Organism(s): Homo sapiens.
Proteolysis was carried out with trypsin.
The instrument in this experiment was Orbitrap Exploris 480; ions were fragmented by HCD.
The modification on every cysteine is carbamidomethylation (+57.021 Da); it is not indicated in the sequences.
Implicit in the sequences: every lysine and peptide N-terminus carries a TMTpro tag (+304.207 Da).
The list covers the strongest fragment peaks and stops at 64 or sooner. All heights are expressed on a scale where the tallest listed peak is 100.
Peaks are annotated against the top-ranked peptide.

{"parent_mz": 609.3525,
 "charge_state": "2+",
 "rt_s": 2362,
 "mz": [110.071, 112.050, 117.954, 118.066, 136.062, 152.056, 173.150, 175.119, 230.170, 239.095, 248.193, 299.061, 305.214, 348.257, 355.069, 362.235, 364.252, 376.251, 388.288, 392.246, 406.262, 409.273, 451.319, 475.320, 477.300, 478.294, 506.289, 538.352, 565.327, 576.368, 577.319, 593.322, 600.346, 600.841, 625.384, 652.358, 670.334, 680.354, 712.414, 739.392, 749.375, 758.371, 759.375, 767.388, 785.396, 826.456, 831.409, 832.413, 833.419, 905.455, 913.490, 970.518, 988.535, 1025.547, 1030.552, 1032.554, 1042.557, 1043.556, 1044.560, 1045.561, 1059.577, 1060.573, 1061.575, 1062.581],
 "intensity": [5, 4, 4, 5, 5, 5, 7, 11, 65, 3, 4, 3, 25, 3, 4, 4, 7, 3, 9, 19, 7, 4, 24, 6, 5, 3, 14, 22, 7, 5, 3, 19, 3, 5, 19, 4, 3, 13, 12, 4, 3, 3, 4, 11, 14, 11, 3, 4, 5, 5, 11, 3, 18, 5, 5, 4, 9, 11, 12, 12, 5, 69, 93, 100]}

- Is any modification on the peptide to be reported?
  None.

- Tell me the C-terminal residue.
  That is lysine (K).

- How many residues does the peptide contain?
  Residues: 7.

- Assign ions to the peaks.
  305.21 cleaved tag; 364.25 a1; 392.25 b1; 451.32 y1; 538.35 y2; 565.33 a4; 593.32 b4; 600.35 precursor-H2O^2+; 600.84 precursor-NH3^2+; 625.38 y3; 652.36 a5; 680.35 b5; 739.39 a6; 749.38 b6-H2O; 767.39 b6; 826.46 y6

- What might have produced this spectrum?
  SSGGSSK
Chance of being right: 85%